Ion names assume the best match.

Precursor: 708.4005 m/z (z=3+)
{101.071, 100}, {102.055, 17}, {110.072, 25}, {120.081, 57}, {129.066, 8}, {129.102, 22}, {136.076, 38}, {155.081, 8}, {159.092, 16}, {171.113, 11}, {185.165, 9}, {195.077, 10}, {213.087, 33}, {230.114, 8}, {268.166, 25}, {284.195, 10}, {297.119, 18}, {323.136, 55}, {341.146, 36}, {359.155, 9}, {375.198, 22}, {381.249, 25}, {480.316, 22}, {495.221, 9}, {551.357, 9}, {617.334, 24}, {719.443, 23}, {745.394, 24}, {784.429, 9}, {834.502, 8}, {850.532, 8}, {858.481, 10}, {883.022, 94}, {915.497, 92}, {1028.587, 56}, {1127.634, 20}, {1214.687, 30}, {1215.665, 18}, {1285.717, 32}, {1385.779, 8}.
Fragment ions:
101.07 → Q immonium
102.06 → a1
213.09 → b2-H2O
268.17 → int(PGL)
284.20 → int(GLL)
341.15 → b3-H2O
359.16 → b3
381.25 → int(PGLL)
480.32 → int(PGLLV)
495.22 → b5-H2O
551.36 → int(PGLLVA)
834.50 → y16²⁺
883.02 → y17²⁺
1214.69 → y11
Call: ETQPGLLVASVLGLQKN[+0.9840]NKI 25% / ETQPGLLVASVLGLQKNN[+0.9840]KI 20% / ETQPGLLVASVLGLQ[+0.9840]KNNKI 10%
Observed mass: 2122.180 Da

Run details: The sample was obtained from Homo sapiens. The technique used to fragment the peptides was HCD.